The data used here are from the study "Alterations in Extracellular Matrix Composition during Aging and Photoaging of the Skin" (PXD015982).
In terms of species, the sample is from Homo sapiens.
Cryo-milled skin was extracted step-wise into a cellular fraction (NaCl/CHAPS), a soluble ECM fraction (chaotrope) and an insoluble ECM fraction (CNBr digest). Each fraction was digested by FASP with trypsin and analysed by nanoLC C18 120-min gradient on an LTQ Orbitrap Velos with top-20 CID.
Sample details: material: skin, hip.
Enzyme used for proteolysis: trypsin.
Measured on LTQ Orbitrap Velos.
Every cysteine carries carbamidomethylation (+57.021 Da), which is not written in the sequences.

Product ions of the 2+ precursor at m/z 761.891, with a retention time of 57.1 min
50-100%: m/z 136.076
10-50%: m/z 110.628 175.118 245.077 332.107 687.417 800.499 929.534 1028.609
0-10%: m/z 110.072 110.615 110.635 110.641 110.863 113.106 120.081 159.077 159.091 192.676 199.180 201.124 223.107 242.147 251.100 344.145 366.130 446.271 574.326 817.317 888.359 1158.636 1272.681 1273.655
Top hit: YSDEVEIIQGLTR (confidence 99%)
Calculated monoisotopic mass: 1521.7675 Da; Explained intensity: 76%; Cleavages seen: 9 of 12; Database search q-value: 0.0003; Protein: Collagen alpha-1(VI) chain (COL6A1, P12109); Residues: 93-105; Species: Homo sapiens; Neutral mass: 1521.767 Da; Order not shown by the fragments: Y1-S2, G10-T12
Ions assigned: 136.08 -> immonium Y | 175.12 -> y1 | 223.11 -> a2 | 242.15 -> int IQ | 245.08 -> int DE | 251.10 -> b2 | 332.11 -> int SDE | 344.15 -> int DEV | 366.13 -> b3 | 446.27 -> y4 | 574.33 -> y5 | 687.42 -> y6 | 800.50 -> y7 | 929.53 -> y8 | 1028.61 -> y9 | 1272.68 -> y11